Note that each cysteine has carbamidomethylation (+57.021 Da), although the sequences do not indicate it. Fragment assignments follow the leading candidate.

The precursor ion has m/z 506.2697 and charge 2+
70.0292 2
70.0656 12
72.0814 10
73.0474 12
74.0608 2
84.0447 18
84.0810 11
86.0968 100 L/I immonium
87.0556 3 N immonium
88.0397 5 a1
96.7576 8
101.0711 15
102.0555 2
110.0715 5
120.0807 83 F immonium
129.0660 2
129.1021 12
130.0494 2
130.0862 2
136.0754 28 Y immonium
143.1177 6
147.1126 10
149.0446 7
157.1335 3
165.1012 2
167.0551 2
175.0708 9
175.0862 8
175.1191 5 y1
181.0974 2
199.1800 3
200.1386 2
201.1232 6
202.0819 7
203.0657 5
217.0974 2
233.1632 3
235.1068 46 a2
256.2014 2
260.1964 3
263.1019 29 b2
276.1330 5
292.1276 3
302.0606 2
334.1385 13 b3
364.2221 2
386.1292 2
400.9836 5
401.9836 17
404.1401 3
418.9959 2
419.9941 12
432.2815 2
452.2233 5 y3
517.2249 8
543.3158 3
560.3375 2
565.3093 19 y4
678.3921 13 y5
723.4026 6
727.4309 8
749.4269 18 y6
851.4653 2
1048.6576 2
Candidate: DFAIINYR
Confidence: 0.90
Mods: none; Molecular formula: C47H70N12O13; Error: +6.2 ppm; Bond coverage: 5 of 7; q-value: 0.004; From protein: Arp2/3 complex 34 kDa subunit (TRIADDRAFT_50117, B3RQR0); Protein positions: 140-147; Observed mass: 1010.525 Da

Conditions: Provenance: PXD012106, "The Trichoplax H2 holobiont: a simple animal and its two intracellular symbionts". organism=Trichoplax sp. H2. Sample conditions: material: whole animals. The digestion used trypsin. The mass spectrometer used was Q Exactive, with HCD as the fragmentation method.